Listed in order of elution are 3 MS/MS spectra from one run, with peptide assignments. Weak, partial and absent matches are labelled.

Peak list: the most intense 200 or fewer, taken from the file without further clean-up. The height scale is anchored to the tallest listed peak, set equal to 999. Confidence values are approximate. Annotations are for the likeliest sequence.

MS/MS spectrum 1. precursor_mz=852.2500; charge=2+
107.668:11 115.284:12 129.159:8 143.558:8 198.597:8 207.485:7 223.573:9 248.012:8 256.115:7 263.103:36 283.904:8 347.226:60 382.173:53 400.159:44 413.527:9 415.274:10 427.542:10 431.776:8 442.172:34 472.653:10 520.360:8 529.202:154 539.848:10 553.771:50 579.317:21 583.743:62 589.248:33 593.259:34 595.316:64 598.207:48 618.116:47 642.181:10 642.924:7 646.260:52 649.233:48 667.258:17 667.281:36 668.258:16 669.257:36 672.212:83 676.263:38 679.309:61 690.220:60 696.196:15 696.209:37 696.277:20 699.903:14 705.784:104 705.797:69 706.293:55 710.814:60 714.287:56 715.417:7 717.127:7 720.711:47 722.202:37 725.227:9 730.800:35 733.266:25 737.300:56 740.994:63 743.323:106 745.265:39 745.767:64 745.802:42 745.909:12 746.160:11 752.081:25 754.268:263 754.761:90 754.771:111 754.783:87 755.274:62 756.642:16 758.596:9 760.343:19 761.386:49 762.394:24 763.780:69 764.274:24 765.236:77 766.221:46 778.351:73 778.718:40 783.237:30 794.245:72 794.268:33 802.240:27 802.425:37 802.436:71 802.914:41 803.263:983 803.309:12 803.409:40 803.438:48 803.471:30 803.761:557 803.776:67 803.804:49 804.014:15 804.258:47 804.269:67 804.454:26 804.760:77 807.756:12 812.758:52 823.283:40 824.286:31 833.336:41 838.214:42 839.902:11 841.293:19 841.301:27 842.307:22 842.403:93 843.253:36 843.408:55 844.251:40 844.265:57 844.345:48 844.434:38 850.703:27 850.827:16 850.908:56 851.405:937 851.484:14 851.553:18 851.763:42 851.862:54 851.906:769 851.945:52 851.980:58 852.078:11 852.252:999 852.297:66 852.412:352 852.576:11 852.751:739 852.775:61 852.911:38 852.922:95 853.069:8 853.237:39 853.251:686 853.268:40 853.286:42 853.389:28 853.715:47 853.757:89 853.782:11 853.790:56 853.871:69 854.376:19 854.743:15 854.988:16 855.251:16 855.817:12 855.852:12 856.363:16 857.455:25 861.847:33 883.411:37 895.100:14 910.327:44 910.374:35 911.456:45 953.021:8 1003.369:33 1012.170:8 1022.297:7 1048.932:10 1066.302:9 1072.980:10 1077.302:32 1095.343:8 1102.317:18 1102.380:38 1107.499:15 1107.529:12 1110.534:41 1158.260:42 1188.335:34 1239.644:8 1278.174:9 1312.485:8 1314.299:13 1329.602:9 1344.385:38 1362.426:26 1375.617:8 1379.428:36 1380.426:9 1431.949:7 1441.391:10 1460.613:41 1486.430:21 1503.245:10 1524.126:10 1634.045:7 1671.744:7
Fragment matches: y7 = 841.301, y11 = 1441.391, y12(2+) = 778.718, b2 = 263.103, b3 = 400.159, b4 = 529.202, b5 = 696.196, y5-H3PO4 = 589.248, y6-H3PO4 = 646.260, y7-H3PO4 = 743.323, y7-H2O = 823.283, y8-H3PO4 = 910.327, y9-H3PO4 = 1077.302, y9-NH3 = 1158.260, y11-H3PO4(2+) = 672.212, b6-H3PO4 = 765.236, b11-H3PO4 = 1344.385, parent-H3PO4(2+) = 803.263, parent-H2O(2+) = 843.253, parent(2+) = 852.252, y7-H2O 13C = 824.286, y7 13C = 842.307
Best match: FDHES[Phospho]S[Phospho]PGT[Phospho]DEDK
How sure: firm, 99%

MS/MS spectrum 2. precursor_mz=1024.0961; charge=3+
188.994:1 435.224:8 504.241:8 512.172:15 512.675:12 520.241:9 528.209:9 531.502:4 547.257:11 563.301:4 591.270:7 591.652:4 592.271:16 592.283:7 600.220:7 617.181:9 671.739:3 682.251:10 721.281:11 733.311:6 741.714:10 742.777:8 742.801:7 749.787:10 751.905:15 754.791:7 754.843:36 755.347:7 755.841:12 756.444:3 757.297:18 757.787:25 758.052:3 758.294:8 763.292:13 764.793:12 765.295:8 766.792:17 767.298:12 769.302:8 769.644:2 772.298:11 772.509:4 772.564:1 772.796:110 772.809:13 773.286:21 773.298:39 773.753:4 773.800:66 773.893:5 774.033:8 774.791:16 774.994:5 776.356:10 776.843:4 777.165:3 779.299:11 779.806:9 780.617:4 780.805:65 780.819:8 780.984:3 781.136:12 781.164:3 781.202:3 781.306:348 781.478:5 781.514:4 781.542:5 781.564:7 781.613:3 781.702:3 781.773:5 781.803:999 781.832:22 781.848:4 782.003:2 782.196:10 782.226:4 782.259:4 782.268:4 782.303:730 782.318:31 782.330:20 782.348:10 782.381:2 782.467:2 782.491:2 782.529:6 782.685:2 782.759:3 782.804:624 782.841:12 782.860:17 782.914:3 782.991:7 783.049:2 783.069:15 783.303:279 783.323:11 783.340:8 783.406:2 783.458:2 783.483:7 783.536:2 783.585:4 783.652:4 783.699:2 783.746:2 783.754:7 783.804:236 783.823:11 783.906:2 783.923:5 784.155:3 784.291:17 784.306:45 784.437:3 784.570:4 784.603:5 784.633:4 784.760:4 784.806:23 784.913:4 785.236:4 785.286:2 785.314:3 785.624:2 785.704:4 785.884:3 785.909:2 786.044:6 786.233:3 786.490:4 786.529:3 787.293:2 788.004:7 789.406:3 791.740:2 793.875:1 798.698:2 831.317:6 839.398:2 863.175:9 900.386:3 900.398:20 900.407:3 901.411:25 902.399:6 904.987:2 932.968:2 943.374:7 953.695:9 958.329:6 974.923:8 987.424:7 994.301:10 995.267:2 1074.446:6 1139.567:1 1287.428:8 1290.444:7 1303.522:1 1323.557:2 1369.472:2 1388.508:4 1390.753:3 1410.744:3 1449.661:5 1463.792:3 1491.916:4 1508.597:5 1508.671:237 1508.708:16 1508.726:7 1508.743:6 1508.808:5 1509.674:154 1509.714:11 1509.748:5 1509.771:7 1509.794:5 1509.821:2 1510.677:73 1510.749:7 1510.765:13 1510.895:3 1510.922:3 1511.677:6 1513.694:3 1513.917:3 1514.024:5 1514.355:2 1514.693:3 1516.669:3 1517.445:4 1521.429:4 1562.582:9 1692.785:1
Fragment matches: none
Best match: not identified

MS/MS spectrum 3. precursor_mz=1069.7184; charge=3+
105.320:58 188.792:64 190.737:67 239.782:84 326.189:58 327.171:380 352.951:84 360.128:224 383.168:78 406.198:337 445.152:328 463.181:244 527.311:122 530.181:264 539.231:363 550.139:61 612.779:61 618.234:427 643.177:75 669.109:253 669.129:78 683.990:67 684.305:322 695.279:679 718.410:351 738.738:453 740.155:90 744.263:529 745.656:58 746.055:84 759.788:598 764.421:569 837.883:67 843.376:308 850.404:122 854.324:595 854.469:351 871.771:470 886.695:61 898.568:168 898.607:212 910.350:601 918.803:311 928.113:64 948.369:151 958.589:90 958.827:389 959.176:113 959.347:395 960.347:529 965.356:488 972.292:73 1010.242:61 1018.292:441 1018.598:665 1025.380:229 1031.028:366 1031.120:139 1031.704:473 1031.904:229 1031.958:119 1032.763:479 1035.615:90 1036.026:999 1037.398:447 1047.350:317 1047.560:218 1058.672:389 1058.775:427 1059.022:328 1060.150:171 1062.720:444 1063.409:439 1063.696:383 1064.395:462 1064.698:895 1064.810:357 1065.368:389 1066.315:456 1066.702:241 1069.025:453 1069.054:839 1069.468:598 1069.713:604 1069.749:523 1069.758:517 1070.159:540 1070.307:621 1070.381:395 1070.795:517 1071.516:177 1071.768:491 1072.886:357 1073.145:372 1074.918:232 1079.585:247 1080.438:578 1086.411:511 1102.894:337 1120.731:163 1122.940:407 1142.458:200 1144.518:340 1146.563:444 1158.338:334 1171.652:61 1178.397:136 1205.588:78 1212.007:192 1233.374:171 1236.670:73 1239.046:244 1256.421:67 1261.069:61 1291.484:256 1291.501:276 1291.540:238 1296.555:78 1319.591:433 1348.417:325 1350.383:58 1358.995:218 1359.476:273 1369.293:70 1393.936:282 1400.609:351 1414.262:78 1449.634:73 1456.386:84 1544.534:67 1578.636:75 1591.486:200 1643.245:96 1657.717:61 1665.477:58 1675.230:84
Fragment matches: y10 = 1233.374, y11 = 1348.417, y13(2+) = 738.738, y14 = 1591.486, y17(2+) = 958.827, y19(2+) = 1072.886, y25(2+) = 1358.995, b3 = 360.128, b11 = 1178.397, b12 = 1291.501, y19-NH3(2+) = 1064.395, b5-H2O = 530.181, parent-H2O(3+) = 1063.696, parent(3+) = 1069.713
Best match: MNNMGGDEDVDLPEVDGADDDSQDS[Phospho]DDEK
How sure: tentative, 50%
Lower-ranked matches: MNNMGGDEDVDLPEVDGADDDS[Phospho]QDSDDEK - speculative, 10%

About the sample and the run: The biological material was derived from Homo sapiens. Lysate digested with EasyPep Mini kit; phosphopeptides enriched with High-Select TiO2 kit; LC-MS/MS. Sample details: strain: HEK293T; material: cell lysate; extract: TiO2 phosphopeptide enrichment. Protein cleavage by trypsin.